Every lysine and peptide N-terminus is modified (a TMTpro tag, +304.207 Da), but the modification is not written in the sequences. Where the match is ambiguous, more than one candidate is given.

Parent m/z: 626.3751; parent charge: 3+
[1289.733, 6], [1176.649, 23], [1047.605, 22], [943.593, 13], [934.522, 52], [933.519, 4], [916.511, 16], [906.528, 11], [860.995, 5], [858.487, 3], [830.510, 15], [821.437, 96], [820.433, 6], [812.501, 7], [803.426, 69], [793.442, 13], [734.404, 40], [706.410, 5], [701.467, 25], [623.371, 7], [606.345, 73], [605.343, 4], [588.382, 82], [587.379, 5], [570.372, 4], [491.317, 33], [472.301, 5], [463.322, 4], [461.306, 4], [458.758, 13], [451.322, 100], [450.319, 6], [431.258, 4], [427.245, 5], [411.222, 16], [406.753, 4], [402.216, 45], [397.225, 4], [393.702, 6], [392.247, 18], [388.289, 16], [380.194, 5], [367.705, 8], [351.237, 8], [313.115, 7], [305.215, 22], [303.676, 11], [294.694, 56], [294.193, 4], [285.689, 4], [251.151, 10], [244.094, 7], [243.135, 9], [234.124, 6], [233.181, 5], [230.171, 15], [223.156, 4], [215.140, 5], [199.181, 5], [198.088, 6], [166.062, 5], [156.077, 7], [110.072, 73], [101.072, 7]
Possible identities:
* RYYFLELHK (70%)
* RYYFELLHK (5%)
* none of these (25%)
The order of two neighbouring residues is in doubt.
Assigned peaks under the best match:
110.072	Imm-H
215.140	int. LE-CO
223.156	int. LH-CO
243.135	int. LE
251.151	int. LH
294.694	y2^2
305.215	intact tag
351.237	y3^2
380.194	int. ELH
406.753	y4-H2O^2
451.322	y1
458.758	b4-H2O^2
472.301	y5^2
570.372	y2-H2O
588.382	y2
701.467	y3
812.501	y4-H2O
830.510	y4
916.511	b4-H2O
934.522	b4
943.593	y5
1047.605	b5
1176.649	b6
1289.733	b7

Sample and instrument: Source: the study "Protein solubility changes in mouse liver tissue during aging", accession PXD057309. Biological source: Mus musculus. Sample conditions: run type: fraction series; material: liver; fraction: 48. Digestion of the proteins employed trypsin. Instrument and fragmentation method: Orbitrap Exploris 480, HCD.